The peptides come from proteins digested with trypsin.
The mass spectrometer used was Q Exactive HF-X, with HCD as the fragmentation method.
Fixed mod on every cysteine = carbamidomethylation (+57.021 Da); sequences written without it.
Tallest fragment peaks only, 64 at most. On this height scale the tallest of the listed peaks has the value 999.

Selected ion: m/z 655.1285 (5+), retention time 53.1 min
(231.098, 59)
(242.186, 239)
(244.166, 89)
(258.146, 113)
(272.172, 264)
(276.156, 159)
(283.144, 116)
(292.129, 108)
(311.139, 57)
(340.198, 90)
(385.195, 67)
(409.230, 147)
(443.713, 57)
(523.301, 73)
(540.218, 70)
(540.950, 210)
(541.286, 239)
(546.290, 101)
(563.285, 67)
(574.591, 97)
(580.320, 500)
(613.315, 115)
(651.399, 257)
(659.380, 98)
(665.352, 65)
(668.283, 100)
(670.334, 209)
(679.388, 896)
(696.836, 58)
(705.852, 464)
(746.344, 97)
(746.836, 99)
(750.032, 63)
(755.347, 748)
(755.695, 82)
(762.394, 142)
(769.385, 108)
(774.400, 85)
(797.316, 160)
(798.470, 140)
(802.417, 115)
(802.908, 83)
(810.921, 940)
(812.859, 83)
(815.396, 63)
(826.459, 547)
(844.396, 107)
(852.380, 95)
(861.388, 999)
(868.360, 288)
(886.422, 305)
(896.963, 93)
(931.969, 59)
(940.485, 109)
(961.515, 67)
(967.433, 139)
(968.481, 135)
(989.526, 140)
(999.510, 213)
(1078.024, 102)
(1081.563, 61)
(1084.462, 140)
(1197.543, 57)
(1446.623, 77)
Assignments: 272.17: y2 +PR, 409.23: y3 +H, 546.29: y4 +H, 659.38: y5 +I, 774.40: y6 +D, 968.48: y8 +GH, 1081.56: y9 +L, 541.29: y9++, 613.32: y11++ +GS, 670.33: y12++ +N, 705.85: y13++ +A, 762.39: y14++ +I, 810.92: y15++ +P, 540.95: y15+++, 896.96: y17++ +AT, 940.49: y18++ +S, 1078.02: y20++ +GW(diox), 523.30: b5, 580.32: b6 +G, 679.39: b7 +V, 340.20: b7++, 826.46: b8 +F, 989.53: b9 +Y, 696.84: b12++ +QGW(diox), 931.97: y18-NH3++, 258.15: internal GSL, 283.14: internal FY-CO, 292.13: internal YQ, 311.14: internal FY
Ranked matches:
1) RTPPAGVFYQGW(diox)SATPIANGSLGHDIHHPR, highly likely, 85%
Elemental formula: C146H215N45O42
Monoisotopic mass: 3270.6071 Da
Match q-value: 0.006
Measured neutral mass: 3270.606 Da